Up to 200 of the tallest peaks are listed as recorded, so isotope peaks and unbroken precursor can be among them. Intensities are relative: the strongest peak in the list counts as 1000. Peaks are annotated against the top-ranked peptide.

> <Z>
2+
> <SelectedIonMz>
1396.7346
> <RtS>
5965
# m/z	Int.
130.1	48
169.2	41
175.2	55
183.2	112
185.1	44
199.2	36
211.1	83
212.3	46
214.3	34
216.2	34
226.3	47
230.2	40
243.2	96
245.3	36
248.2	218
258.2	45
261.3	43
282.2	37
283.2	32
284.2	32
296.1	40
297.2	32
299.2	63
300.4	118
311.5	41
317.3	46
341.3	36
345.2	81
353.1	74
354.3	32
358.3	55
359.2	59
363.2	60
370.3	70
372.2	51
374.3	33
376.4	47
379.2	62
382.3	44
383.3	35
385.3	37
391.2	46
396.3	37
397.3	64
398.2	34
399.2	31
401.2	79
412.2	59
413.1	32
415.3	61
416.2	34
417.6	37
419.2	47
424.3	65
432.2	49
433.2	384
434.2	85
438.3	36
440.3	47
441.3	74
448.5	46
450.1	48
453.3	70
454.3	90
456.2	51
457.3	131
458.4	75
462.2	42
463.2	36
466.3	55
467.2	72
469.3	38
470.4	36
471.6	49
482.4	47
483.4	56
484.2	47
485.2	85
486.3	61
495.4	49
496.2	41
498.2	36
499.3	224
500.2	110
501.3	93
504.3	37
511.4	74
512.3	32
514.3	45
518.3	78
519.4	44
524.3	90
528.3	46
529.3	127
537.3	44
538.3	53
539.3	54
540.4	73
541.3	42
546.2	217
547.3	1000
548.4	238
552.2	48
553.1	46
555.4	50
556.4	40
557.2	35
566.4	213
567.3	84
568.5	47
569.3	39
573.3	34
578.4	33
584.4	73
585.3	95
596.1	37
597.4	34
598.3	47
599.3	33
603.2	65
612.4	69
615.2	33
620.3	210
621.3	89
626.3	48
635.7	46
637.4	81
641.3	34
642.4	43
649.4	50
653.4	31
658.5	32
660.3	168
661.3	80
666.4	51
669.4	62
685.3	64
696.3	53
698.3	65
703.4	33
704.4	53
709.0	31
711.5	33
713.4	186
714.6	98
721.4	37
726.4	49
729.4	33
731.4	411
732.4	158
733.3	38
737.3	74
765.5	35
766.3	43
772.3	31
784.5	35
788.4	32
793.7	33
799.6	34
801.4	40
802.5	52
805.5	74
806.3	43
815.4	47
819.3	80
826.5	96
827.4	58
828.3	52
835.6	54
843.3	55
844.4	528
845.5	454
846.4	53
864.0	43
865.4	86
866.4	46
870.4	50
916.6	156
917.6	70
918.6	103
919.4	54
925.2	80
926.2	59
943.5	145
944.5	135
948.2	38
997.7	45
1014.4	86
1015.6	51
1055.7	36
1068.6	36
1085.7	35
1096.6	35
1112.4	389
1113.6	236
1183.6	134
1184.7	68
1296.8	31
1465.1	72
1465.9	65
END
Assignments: 248.2 y2, 345.2 y3-H2O, 363.2 y3, 433.2 y4-NH3, 450.1 y4, 529.3 b5-H2O or y5-H2O, 547.3 y5 or b5, 660.3 y6, 661.3 y6 13C, 788.4 y7, 916.6 y9 or a9, 1068.6 b11-H2O, 1112.4 y11, 1113.6 y11 13C, 1183.6 y12, 1184.7 y12 13C, 1296.8 y13
Best candidate: [Carbamyl]-FAGDLGQLVAAQNPALAPVAGQIPSDTK (40%)
Observed mass: 2791.455 Da

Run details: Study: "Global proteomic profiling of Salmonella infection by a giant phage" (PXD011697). Recorded for this sample: organism: Salmonella enterica serovar Typhimurium; material: cells; medium: M9CA medium with glucose. The proteins were cleaved with trypsin. Source instrument: Orbitrap Fusion Lumos. Expect fragment mass errors of up to 0.5 m/z.